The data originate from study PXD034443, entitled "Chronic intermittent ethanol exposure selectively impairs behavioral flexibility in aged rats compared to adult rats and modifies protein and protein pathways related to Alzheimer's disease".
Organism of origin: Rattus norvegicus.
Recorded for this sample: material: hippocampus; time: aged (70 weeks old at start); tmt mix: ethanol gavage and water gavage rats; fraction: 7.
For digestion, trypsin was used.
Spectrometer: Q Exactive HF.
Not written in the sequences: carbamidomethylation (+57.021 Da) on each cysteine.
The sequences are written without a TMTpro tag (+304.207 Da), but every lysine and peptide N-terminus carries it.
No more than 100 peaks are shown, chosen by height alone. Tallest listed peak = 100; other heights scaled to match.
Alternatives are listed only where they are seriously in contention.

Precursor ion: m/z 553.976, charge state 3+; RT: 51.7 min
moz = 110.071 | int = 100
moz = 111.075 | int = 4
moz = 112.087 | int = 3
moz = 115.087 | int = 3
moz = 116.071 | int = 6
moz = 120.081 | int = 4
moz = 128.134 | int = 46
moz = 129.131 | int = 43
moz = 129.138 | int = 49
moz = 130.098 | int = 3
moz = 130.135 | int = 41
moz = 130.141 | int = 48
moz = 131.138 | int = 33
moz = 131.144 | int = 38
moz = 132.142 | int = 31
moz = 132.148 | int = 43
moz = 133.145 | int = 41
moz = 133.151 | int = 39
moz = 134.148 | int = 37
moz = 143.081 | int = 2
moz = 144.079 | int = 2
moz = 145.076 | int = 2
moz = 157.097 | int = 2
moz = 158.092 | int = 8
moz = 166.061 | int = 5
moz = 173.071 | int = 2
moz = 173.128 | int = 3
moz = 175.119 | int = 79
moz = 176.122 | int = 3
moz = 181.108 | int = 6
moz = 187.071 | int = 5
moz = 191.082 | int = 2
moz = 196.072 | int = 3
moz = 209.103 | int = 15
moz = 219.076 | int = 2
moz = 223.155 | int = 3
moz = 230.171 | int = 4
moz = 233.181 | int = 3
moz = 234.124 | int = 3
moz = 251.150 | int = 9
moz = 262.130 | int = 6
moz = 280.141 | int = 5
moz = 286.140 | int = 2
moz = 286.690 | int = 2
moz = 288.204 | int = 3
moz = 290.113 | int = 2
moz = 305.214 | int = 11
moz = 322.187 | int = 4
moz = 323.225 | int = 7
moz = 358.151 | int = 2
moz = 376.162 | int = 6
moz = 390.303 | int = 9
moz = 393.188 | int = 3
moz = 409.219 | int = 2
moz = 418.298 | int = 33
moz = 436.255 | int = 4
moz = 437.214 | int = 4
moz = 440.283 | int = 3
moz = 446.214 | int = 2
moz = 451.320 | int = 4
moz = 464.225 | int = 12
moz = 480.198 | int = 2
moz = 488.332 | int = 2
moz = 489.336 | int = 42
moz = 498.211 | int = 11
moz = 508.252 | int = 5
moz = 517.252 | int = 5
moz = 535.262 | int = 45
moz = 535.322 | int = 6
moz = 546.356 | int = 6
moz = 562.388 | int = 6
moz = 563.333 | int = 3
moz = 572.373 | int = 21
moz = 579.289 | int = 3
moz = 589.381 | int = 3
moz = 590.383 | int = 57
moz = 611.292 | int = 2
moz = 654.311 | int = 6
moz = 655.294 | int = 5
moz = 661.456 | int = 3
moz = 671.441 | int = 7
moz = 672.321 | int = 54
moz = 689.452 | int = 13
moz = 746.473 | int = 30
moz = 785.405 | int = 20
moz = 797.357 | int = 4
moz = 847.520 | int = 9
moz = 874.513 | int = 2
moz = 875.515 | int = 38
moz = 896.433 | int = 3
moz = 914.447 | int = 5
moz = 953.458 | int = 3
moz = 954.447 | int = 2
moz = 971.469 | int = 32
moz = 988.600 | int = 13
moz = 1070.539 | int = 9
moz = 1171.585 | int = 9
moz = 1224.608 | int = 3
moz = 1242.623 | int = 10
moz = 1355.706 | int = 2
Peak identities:
110.07	H immonium
111.08	H immonium M+1
112.09	R-NH3 immonium
115.09	internal-AA-CO
128.13	tag reporter
129.13	tag reporter
129.14	tag reporter
130.14	tag reporter
130.14	tag reporter
131.14	tag reporter
131.14	tag reporter
132.14	tag reporter
132.15	tag reporter
133.15	tag reporter
133.15	tag reporter
134.15	tag reporter
143.08	internal-AA
157.10	internal-VG
158.09	y1-NH3
175.12	y1
176.12	y1 M+1
181.11	internal-HA-CO
187.07	internal-GE
209.10	internal-HA
223.16	internal-LH-CO
251.15	internal-LH
280.14	internal-HAA
286.14	internal-VGE
290.11	internal-AW[+31.9898]
305.21	whole tag
322.19	internal-LHA
376.16	y2-NH3
390.30	a1
393.19	y2
418.30	b1
437.21	internal-GELH
446.21	y3-H2O
464.23	y3
489.34	b2
498.21	internal-HAAW[+31.9898]
517.25	y4-H2O
535.26	y4
562.39	a3
563.33	b8²⁺
572.37	b3-H2O
590.38	b3
655.29	y5-NH3
661.46	a4
671.44	b4-H2O
672.32	y5
689.45	b4
746.47	b5
785.41	y6
847.52	a6
875.52	b6
896.43	y7-H2O
914.45	y7
953.46	y8-H2O
954.45	y8-NH3
971.47	y8
988.60	b7
1070.54	y9
1171.59	y10
1224.61	y11-H2O
1242.62	y11
Peptide: LATVGELHAAW[+31.9898]R
Probability correct: 90%
Modified residues: dioxidation on W11
Chemical formula: C68[13C]7H119N19[15N]2O21
Calculated mass: 1658.9065 Da
Share of listed intensity explained: 91%
Cleavages seen: 11 of 11
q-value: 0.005
Source protein: Versican core protein (Fragments) (Vcan, Q9ERB4)
Order taken from the database: none